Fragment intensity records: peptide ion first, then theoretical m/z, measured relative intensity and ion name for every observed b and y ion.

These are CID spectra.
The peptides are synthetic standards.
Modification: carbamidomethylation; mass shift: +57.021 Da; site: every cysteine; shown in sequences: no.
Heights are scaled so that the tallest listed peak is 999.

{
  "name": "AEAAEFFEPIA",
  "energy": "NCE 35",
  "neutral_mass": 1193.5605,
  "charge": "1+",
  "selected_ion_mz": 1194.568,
  "mzs": [429.234, 472.204, 576.303, 619.272, 723.371, 766.341, 852.414, 895.383, 923.451, 992.436, 994.488, 1105.520],
  "intensities": [20, 10, 20, 70, 30, 210, 20, 999, 10, 40, 20, 380],
  "annotation": ["y4", "b5", "y5", "b6", "y6", "b7", "y7", "b8", "y8", "b9", "y9", "b10"]
}

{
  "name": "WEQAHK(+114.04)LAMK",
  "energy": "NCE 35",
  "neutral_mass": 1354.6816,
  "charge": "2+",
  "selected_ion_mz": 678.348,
  "mzs": [278.153, 316.129, 349.190, 352.710, 421.239, 444.188, 447.714, 456.758, 462.274, 504.257, 515.225, 520.787, 539.775, 585.308, 605.295, 652.284, 704.412, 841.471, 894.422, 912.508, 1007.506, 1040.567, 1078.543, 1169.609, 1209.583],
  "intensities": [300, 260, 380, 10, 170, 240, 30, 20, 460, 80, 150, 380, 200, 390, 300, 480, 749, 999, 410, 749, 519, 569, 619, 60, 609],
  "annotation": ["y2", "b2", "y3", "y5^2", "y6^2", "b3", "b6^2", "y7^2", "y4", "b7^2", "b4", "y8^2", "b8^2", "y9^2", "b9^2", "b5", "y5", "y6", "b6", "y7", "b7", "y8", "b8", "y9", "b9"]
}

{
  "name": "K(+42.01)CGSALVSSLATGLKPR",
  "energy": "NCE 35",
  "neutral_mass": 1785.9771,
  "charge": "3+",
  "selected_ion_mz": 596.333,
  "mzs": [272.172, 331.143, 336.214, 371.732, 379.697, 388.165, 400.267, 423.213, 428.274, 471.790, 475.197, 513.351, 515.306, 523.271, 546.234, 558.790, 564.840, 570.372, 621.382, 637.824, 656.901, 659.318, 671.420, 700.417, 728.928, 742.457, 758.387, 806.940, 808.943, 845.419, 855.541, 932.451, 942.573, 1029.605, 1045.535, 1128.674],
  "intensities": [50, 80, 30, 20, 50, 10, 40, 20, 20, 20, 20, 20, 60, 10, 40, 60, 80, 120, 50, 30, 80, 60, 120, 80, 999, 110, 30, 20, 250, 10, 20, 20, 20, 40, 10, 10],
  "annotation": ["y2", "b2", "y6^2", "y7^2", "b7^2", "b3", "y3", "b8^2", "y8^2", "y9^2", "b4", "y4", "y10^2", "b10^2", "b5", "b11^2", "y11^2", "y5", "y12^2", "b13^2", "y13^2", "b6", "y6", "y14^2", "y15^2", "y7", "b7", "b16^2", "y16^2", "b8", "y8", "b9", "y9", "y10", "b10", "y11"]
}

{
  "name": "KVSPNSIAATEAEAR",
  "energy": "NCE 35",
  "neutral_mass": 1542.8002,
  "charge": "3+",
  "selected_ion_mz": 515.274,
  "mzs": [175.119, 223.622, 228.171, 246.156, 288.143, 307.169, 315.203, 338.667, 363.711, 374.185, 375.199, 399.229, 409.704, 412.255, 434.748, 446.236, 466.246, 485.272, 509.762, 526.298, 549.793, 575.278, 585.312, 613.330, 615.310, 649.833, 658.826, 676.326, 685.352, 708.360, 726.414, 747.363, 797.452, 818.400, 868.489, 931.484],
  "intensities": [80, 30, 30, 210, 20, 30, 50, 80, 170, 160, 210, 300, 80, 30, 529, 519, 40, 310, 999, 160, 420, 250, 160, 180, 50, 360, 120, 310, 240, 70, 160, 290, 120, 480, 60, 20],
  "annotation": ["y1", "y4^2", "b2", "y2", "y5^2", "b6^2", "b3", "y6^2", "b7^2", "y7^2", "y3", "b8^2", "y8^2", "b4", "b9^2", "y4", "y9^2", "b10^2", "y10^2", "b5", "b11^2", "y5", "b12^2", "b6", "y12^2", "b13^2", "y13^2", "y6", "b14^2", "y14^2", "b7", "y7", "b8", "y8", "b9", "y9"]
}

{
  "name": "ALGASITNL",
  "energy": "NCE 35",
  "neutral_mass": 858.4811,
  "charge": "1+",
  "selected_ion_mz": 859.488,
  "mzs": [313.187, 347.193, 400.219, 460.277, 513.303, 547.309, 614.351, 618.346, 675.367, 728.394, 788.451],
  "intensities": [24, 73, 85, 171, 658, 280, 560, 97, 926, 999, 207],
  "annotation": ["b4", "y3", "b5", "y4", "b6", "y5", "b7", "y6", "y7", "b8", "y8"]
}

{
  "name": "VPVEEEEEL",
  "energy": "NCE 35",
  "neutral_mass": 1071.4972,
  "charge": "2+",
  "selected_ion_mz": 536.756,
  "mzs": [197.128, 261.145, 296.197, 390.187, 425.239, 519.230, 554.282, 648.272, 683.325, 777.315, 812.367, 941.410],
  "intensities": [30, 80, 30, 60, 30, 380, 70, 20, 80, 40, 280, 999],
  "annotation": ["b2", "y2", "b3", "y3", "b4", "y4", "b5", "y5", "b6", "y6", "b7", "b8"]
}

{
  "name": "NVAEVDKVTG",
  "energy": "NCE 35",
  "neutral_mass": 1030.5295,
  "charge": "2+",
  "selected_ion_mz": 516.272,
  "mzs": [177.087, 214.119, 276.155, 285.156, 374.198, 378.698, 404.250, 409.716, 414.198, 428.232, 459.251, 478.756, 618.346, 628.294, 747.388, 756.389, 818.425, 855.457],
  "intensities": [230, 160, 30, 110, 20, 10, 40, 100, 160, 110, 70, 999, 160, 60, 160, 70, 370, 709],
  "annotation": ["y2", "b2", "y3", "b3", "y7^2", "b7^2", "y4", "y8^2", "b4", "b8^2", "y9^2", "b9^2", "y6", "b6", "y7", "b7", "y8", "b8"]
}

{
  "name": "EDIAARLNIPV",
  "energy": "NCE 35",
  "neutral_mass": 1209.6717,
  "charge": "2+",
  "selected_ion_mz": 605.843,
  "mzs": [215.139, 328.223, 358.161, 442.266, 498.777, 500.235, 547.304, 555.350, 656.336, 711.451, 769.420, 782.488, 853.525, 883.463, 996.547],
  "intensities": [559, 50, 10, 20, 70, 10, 90, 10, 20, 30, 20, 30, 50, 80, 999],
  "annotation": ["y2", "y3", "b3", "y4", "b9^2", "b5", "b10^2", "y5", "b6", "y6", "b7", "y7", "y8", "b8", "b9"]
}

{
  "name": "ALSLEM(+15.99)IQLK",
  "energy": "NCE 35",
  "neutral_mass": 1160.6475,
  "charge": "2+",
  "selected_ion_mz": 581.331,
  "mzs": [185.128, 260.197, 272.160, 324.691, 385.245, 388.255, 389.212, 445.754, 489.270, 501.340, 514.287, 545.812, 648.375, 661.323, 774.407, 777.417, 890.502, 902.465, 977.534, 1015.549],
  "intensities": [30, 190, 200, 20, 150, 240, 90, 220, 70, 230, 160, 90, 400, 120, 140, 999, 400, 260, 10, 260],
  "annotation": ["b2", "y2", "b3", "y5^2", "b4", "y3", "y6^2", "y7^2", "y8^2", "y4", "b5", "y9^2", "y5", "b6", "b7", "y6", "y7", "b8", "y8", "b9"]
}

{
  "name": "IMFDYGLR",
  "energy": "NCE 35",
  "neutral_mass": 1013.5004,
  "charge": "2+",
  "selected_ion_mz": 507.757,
  "mzs": [175.119, 245.132, 288.203, 345.224, 385.695, 392.200, 451.215, 623.315, 670.291, 770.383, 901.424],
  "intensities": [10, 240, 20, 40, 10, 40, 20, 90, 20, 999, 50],
  "annotation": ["y1", "b2", "y2", "y3", "y6^2", "b3", "y7^2", "y5", "b5", "y6", "y7"]
}